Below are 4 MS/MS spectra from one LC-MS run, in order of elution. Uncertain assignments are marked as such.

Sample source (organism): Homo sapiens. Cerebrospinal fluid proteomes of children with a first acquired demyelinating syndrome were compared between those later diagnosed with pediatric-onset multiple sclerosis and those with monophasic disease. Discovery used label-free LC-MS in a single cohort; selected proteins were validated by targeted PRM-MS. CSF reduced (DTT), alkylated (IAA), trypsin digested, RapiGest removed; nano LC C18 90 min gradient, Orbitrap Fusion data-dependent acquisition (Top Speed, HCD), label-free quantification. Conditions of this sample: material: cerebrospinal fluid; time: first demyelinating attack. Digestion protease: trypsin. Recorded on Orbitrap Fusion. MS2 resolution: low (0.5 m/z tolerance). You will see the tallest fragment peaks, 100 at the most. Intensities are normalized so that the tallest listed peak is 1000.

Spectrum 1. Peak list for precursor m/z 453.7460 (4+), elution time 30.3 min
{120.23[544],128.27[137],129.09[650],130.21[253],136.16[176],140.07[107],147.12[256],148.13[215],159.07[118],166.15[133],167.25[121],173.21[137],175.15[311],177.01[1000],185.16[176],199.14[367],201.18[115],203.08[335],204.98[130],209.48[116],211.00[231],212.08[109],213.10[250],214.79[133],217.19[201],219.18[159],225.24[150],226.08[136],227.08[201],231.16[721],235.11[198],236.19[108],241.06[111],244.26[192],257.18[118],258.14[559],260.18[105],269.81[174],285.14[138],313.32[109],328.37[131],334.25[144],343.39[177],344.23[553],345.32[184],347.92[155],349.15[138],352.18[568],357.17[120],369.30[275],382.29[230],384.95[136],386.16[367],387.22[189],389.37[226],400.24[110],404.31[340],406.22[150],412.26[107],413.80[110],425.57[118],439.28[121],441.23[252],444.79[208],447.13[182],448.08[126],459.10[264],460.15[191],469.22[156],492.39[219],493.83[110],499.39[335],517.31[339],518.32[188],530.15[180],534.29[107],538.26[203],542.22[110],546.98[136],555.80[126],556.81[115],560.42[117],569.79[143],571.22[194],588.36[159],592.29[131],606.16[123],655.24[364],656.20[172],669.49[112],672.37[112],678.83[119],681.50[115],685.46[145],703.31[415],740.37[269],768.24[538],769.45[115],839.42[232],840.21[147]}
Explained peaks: 175.15 y1 +R; 404.31 y3 +QT; 517.31 y4 +I; 588.36 y5 +A; 231.16 b2 +TE; 344.23 b3 +L; 499.39 b9(2+); 213.10 b2-H2O; 439.28 b4-H2O; 203.08 a2
Top candidate: TELLPGDRDNLAIQTR
Confidence in the match: 99%
Modifications: none; Chemical formula: C76H130N24O27; Calculated monoisotopic mass: 1810.9537 Da; Mass error: +0.6 ppm; Precursor neutral mass: 1810.955 Da; Residues the ladder does not order: T1-E2, L4-D9, N10-L11, Q14-T15

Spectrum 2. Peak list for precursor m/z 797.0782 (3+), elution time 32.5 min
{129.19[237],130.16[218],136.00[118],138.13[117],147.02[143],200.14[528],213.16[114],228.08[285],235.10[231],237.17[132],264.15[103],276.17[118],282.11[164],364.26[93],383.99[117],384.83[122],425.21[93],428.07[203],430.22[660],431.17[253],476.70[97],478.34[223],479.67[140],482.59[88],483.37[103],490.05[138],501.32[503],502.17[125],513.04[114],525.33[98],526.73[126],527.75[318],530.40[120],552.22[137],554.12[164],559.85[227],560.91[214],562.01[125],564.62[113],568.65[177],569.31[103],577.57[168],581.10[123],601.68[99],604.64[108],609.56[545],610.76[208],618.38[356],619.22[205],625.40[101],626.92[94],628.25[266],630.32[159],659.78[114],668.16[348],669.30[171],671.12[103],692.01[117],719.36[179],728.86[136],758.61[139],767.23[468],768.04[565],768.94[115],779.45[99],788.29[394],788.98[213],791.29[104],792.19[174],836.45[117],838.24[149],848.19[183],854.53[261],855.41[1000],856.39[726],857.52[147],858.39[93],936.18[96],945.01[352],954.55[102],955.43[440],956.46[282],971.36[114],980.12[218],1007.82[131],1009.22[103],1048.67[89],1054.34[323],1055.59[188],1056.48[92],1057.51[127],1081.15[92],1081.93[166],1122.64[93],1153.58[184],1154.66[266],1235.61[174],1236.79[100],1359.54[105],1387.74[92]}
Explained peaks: 147.02 y1 +K; 276.17 y2 +E; 501.32 y4 +QP; 527.75 y10(2+); 626.92 y12(2+) +KA; 478.34 b3 +KWY; 569.31 b9(2+); 767.23 b13(2+); 945.01 b17(2+); 1009.22 b18(2+) +Q; 1057.51 b19(2+) +P; 129.19 y1-H2O; 791.29 p-H2O(3+); 136.00 imm. Y; 502.17 y4 iso1
Top candidate: KWYTMLANEKAPVEGIGQPEK
Confidence in the match: 98%
Modifications: none; Chemical formula: C108H169N27O32S; Calculated monoisotopic mass: 2388.2148 Da; Mass error: -0.8 ppm; Precursor neutral mass: 2388.213 Da; Residues the ladder does not order: K1-Y3, T4-E9, K10-A11, P12-V13, E14-G17

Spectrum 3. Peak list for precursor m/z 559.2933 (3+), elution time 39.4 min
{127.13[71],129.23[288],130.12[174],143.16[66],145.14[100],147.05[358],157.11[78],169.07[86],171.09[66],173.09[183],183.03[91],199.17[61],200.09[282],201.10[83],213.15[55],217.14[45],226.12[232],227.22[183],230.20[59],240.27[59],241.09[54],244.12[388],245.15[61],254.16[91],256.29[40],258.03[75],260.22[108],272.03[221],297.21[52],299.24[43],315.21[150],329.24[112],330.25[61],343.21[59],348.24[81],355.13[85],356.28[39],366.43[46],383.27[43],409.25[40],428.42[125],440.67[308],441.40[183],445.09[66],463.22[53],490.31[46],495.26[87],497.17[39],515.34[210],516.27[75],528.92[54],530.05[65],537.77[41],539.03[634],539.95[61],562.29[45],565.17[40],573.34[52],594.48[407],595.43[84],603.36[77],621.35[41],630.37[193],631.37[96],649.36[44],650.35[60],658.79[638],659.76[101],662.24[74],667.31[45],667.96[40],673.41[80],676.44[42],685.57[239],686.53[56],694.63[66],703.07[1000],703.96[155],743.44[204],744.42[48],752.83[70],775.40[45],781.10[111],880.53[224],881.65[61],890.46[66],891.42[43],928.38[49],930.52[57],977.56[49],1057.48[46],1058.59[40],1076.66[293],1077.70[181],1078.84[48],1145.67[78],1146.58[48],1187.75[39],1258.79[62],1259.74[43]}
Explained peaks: 147.05 y1 +K; 1187.75 y11; 594.48 y11(2+); 1145.67 b11; 573.34 b11(2+); 1258.79 b12 +I; 183.03 b2-H2O; 173.09 a2; 260.22 a3; 1146.58 b11 iso1; 1259.74 b12 iso1
Top candidate: EASNSQNSQAKIITGK
Confidence in the match: 55%
Precursor neutral mass: 1674.858 Da

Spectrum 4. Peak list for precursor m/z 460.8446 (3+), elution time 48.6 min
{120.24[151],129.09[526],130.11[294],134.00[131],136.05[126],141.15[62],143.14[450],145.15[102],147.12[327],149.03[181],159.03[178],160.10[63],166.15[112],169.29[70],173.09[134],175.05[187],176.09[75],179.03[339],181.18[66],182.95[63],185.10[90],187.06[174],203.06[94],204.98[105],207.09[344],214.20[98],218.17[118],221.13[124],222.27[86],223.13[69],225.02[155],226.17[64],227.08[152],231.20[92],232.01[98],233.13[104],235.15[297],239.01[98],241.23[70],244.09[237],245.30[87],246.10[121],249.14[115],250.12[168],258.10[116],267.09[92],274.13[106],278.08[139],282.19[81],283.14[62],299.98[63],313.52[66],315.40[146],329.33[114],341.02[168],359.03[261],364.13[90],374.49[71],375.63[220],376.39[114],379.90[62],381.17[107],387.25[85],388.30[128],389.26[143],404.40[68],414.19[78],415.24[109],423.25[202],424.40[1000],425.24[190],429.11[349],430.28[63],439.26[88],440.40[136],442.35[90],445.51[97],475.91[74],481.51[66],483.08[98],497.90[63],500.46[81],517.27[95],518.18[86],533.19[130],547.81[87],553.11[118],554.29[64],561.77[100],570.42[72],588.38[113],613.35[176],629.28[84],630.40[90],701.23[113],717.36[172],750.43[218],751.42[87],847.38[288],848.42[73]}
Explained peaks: 175.05 y1 +R; 533.19 y5; 561.77 y10(2+); 717.36 b6; 424.40 b7(2+) +M; 241.23 b2-H2O
Top candidate: EEC[Carbamidomethyl]SPNMDAGDR
Confidence in the match: 90%
Modifications: carbamidomethylation on C3; Chemical formula: C51H81N17O24S2; Calculated monoisotopic mass: 1379.5082 Da; Mass error: +2.7 ppm; Precursor neutral mass: 1379.512 Da; Residues the ladder does not order: C3-N6, D8-D11